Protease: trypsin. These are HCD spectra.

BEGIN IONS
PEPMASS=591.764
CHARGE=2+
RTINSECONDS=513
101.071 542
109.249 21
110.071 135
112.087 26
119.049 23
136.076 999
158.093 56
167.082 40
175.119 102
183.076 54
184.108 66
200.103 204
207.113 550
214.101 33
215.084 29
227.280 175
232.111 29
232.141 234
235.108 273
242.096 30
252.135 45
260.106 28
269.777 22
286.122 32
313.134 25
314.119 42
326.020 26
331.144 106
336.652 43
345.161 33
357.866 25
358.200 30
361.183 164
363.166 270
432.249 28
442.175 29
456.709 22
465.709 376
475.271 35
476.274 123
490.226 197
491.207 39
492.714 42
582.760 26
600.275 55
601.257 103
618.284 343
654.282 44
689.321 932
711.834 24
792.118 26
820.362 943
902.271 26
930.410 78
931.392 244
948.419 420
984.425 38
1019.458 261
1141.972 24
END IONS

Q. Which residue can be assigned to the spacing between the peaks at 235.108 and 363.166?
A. With a residue mass of 128.059, glutamine (Q) matches the gap of 128.058.

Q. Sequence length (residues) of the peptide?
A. Its length is 10 residues.

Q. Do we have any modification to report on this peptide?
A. No modification to report.

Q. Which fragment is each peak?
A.
175.119 y1 +R
232.141 y2 +G
361.183 y3 +E
490.226 y4 +E
618.284 y5 +Q
689.321 y6 +A
345.161 y6 2+
820.362 y7 +M
948.419 y8 +Q
1019.458 y9 +A
235.108 b2 +YA
363.166 b3 +Q
158.093 y1-NH3
600.275 y5-H2O
601.257 y5-NH3
336.652 y6-NH3 2+
930.410 y8-H2O
931.392 y8-NH3
465.709 y8-H2O 2+
207.113 a2
582.760 prec-H2O 2+
200.103 int(AQ)
232.111 int(QM-CO)
260.106 int(QM)
331.144 int(AQM)
101.071 Q immonium
112.087 R-NH3 immonium
136.076 Y immonium

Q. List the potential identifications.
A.
1. YAQMAQEEGR, 99%

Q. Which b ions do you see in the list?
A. b2 and b3.